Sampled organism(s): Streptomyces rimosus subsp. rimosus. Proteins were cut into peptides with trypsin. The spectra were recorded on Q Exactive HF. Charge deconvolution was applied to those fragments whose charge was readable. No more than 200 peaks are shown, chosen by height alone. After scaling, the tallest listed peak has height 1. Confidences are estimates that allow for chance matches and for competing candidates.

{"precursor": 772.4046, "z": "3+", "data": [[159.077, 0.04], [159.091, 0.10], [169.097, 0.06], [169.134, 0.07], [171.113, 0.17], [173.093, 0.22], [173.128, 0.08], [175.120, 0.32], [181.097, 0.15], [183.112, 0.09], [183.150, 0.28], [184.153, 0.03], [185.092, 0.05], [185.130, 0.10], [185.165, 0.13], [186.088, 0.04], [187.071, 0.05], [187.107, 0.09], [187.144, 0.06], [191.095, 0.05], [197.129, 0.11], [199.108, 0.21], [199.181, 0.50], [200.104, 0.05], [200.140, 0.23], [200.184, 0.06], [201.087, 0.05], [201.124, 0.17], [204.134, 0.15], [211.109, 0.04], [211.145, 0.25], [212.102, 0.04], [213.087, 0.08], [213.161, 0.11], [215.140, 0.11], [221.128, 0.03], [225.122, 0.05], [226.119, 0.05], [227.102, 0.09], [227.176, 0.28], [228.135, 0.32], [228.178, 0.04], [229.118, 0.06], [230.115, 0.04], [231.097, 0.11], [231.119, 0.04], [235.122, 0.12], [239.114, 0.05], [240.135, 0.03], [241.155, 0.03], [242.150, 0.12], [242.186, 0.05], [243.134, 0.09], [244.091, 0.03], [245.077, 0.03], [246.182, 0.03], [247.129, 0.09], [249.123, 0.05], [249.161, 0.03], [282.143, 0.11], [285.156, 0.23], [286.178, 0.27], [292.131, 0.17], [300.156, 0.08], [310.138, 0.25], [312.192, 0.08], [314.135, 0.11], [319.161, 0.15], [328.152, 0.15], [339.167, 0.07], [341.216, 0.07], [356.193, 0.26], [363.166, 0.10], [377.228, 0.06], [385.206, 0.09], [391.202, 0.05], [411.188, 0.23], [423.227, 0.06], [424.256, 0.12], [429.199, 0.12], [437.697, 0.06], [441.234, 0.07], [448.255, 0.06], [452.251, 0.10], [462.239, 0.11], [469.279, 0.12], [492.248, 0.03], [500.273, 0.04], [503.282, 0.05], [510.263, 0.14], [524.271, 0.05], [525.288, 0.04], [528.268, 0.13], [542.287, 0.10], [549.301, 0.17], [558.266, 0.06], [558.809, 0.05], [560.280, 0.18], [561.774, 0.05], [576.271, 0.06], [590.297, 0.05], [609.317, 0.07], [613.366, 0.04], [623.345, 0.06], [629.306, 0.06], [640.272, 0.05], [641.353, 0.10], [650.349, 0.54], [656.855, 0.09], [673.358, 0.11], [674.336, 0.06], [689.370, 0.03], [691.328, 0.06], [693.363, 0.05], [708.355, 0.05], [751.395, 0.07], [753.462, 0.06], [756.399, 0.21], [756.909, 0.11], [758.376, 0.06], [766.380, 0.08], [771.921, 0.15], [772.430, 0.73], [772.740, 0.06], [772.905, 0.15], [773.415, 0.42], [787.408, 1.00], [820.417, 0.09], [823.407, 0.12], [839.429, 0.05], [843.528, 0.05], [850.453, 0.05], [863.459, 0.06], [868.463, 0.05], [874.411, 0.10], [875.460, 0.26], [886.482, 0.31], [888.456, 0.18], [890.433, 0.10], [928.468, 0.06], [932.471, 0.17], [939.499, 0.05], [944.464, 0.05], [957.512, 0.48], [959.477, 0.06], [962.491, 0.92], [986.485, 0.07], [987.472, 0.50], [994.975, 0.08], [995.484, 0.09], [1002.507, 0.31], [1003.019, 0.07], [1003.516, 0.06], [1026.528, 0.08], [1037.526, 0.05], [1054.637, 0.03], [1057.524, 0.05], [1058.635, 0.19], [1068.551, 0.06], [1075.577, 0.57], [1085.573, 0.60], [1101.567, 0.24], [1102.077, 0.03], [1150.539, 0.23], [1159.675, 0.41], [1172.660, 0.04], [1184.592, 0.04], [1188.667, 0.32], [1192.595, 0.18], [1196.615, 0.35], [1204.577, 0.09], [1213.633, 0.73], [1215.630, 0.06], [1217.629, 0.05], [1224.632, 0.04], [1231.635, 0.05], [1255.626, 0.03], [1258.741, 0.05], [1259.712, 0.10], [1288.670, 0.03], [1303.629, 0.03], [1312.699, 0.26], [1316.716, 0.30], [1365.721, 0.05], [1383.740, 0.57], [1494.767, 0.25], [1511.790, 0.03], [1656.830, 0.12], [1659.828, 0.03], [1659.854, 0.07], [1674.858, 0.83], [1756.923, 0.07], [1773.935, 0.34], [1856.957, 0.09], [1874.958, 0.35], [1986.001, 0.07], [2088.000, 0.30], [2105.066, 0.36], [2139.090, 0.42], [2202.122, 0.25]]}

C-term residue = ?
R, that is, arginine.

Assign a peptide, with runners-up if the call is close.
{"LPTETVYQAVQQAVHTTTATR": 0.99}

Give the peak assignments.
AV internal	171.11
TA internal	173.09
TV-CO internal	173.13
y1	175.12
PT-H2O internal	181.10
TV-H2O internal	183.11
a2	183.15
a2 isotope	184.15
PT internal	199.11
QA internal	200.10
VQ-CO internal	200.14
TV internal	201.12
b2	211.15
TE-H2O internal	213.09
VQ internal	228.14
TE internal	231.10
HT internal	239.11
YQ internal	292.13
PTE-H2O internal	310.14
b3	312.19
PTE internal	328.15
VQQ internal	356.19
YQA internal	363.17
y7-H2O++	385.21
b4-H2O	423.23
PTET internal	429.20
b4	441.23
y4	448.26
VYQA internal	462.24
TVYQ internal	492.25
b5-H2O	524.27
PTETV internal	528.27
b5	542.29
y5	549.30
b6-H2O	623.35
b6	641.35
y6	650.35
y12++	656.86
PTETVY internal	691.33
y14++	756.40
y7	787.41
y8-H2O	868.46
y8	886.48
b8	932.47
y9-H2O	939.50
y9	957.51
b9-NH3	986.49
y18++	1002.51
y10-NH3	1068.55
y10	1085.57
y20++	1101.57
y20++ isotope	1102.08
y11-NH3	1196.62
y11	1213.63
y12	1312.70
y13-H2O	1365.72
y13	1383.74
y14-NH3	1494.77
y14	1511.79
y15	1674.86
y16	1773.94
y17-H2O	1856.96
y18-H2O	1986.00
y19	2105.07
y20	2202.12